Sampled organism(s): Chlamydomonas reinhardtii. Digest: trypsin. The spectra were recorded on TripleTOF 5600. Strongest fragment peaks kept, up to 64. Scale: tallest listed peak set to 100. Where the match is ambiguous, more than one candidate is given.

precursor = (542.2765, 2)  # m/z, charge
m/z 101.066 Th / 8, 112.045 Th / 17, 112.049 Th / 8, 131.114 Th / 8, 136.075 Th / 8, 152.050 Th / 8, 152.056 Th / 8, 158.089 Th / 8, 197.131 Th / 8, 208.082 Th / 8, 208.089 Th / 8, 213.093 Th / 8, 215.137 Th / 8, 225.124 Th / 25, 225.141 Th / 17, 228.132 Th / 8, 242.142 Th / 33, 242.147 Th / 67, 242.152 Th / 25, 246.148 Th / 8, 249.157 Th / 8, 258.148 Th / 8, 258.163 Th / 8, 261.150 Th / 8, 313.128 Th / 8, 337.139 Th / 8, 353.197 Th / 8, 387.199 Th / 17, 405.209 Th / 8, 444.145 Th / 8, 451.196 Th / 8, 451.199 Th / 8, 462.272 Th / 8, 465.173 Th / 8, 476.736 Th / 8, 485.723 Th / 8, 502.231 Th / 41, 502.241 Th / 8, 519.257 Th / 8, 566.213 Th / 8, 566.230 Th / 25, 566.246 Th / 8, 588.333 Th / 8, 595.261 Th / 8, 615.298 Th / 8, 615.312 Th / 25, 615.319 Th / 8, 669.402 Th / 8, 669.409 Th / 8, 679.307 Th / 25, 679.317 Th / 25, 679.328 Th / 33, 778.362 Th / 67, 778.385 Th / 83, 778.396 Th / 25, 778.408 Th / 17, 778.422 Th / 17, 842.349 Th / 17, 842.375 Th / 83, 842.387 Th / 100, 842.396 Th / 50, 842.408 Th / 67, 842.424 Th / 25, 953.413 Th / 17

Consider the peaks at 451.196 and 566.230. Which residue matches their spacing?
The residue matching the gap of 115.034 is aspartate (D), residue mass 115.027.

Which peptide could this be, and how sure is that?
IQYLDEM[+15.9949]R (very likely)

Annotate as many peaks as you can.
immonium Y 136.075
y_1-NH3 158.089
b_2-NH3 225.124
b_2 242.152
b_3-H2O 387.199
b_3 405.209
y_3 451.196
y_7++ 485.723
y_4-CH4SO 502.231
y_4 566.230
b_5-H2O 615.312
y_5 679.307
y_6 842.375
y_7-NH3 953.413

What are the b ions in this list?
b2 and b3.

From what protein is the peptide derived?
Uncharacterized protein (CHLRE_10g452450v5, A0A2K3DB95), residues 823 to 830.

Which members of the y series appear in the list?
y3, y4, y5, y6 and y7.

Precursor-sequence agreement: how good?
Computed m/z 542.2606, giving +29.3 ppm error.